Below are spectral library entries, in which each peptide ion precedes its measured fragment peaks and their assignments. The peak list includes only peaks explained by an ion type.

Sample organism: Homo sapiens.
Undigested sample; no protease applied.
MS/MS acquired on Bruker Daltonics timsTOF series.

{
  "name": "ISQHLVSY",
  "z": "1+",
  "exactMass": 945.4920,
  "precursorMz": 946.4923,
  "peaks": [[251.146, 19, "internal HL"], [335.142, 13, "internal SQH-H2O"], [350.215, 20, "internal HLV"], [353.153, 27, "internal SQH"], [379.208, 41, "internal QHL"], [437.247, 24, "internal HLVS"], [438.237, 251, "a(4)"], [448.224, 44, "b(4)-H2O"], [466.235, 478, "b(4)"], [551.328, 379, "a(5)"], [579.321, 900, "b(5)"], [618.317, 238, "y(5)"], [650.395, 129, "a(6)"], [660.383, 80, "b(6)-H2O"], [678.388, 999, "b(6)"], [728.363, 14, "y(6)-H2O"], [746.378, 50, "y(6)"], [747.410, 105, "b(7)-H2O"], [765.420, 206, "b(7)"], [815.406, 48, "y(7)-H2O"], [833.407, 103, "y(7)"]]
}
How sure: near certain

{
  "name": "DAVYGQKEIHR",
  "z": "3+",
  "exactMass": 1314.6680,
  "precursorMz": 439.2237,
  "peaks": [[235.143, 20, "internal VY-CO"], [263.133, 15, "internal VY"], [312.170, 49, "y(2)"], [433.222, 18, "p-H2O^3"], [443.221, 24, "internal GQKE"], [506.770, 26, "y(8)-H2O^2"], [554.296, 387, "y(4)"], [600.825, 80, "y(10)^2"], [682.395, 223, "y(5)"], [793.417, 22, "y(6)-NH3"], [810.451, 51, "y(6)"], [849.451, 15, "y(7)-H2O"], [850.448, 32, "y(7)-NH3"], [867.472, 604, "y(7)"], [1013.518, 136, "y(8)-NH3"], [1030.541, 999, "y(8)"], [1129.600, 519, "y(9)"]]
}
How sure: near certain

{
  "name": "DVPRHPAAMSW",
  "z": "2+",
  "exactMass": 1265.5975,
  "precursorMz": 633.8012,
  "peaks": [[292.123, 56, "y(2)"], [391.185, 33, "y(7)-H2O^2"], [522.748, 103, "b(10)-H2O^2"], [605.308, 210, "b(5)"], [624.796, 123, "p-H2O^2"], [662.289, 147, "y(6)"], [773.398, 304, "b(7)"], [816.449, 43, "a(8)"], [844.430, 275, "b(8)"], [947.485, 49, "a(9)"], [955.458, 55, "y(8)"], [975.481, 174, "b(9)"], [1034.510, 86, "y(9)-H2O"], [1052.507, 272, "y(9)"], [1062.525, 78, "b(10)"], [1266.590, 999, "p"]]
}
How sure: near certain

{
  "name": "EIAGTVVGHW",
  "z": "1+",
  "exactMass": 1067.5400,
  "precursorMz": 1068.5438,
  "peaks": [[342.151, 226, "y(2)"], [399.175, 488, "y(3)"], [454.220, 148, "b(5)-H2O"], [498.241, 589, "y(4)"], [553.288, 94, "b(6)-H2O"], [571.303, 98, "b(6)"], [597.302, 300, "y(5)"], [652.364, 180, "b(7)-H2O"], [698.363, 263, "y(6)"], [709.373, 199, "b(8)-H2O"], [727.382, 301, "b(8)"], [755.380, 412, "y(7)"], [826.417, 437, "y(8)"], [836.458, 519, "a(9)"], [846.436, 385, "b(9)-H2O"], [864.454, 999, "b(9)"], [1050.530, 988, "p-H2O"]]
}
How sure: near certain

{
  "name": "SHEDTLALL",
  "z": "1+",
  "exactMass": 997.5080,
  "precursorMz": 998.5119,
  "peaks": [[267.105, 19, "internal HE"], [354.134, 74, "b(3)"], [382.139, 20, "internal HED"], [459.199, 36, "internal EDTL"], [469.166, 102, "b(4)"], [483.185, 28, "internal HEDT"], [542.216, 28, "a(5)"], [552.201, 217, "b(5)-H2O"], [570.211, 329, "b(5)"], [655.301, 107, "a(6)"], [665.282, 346, "b(6)-H2O"], [683.296, 439, "b(6)"], [726.336, 111, "a(7)"], [736.324, 171, "b(7)-H2O"], [754.331, 999, "b(7)"], [839.421, 90, "a(8)"], [849.408, 152, "b(8)-H2O"], [867.414, 690, "b(8)"], [911.470, 22, "y(8)"], [980.502, 177, "p-H2O"]]
}
How sure: near certain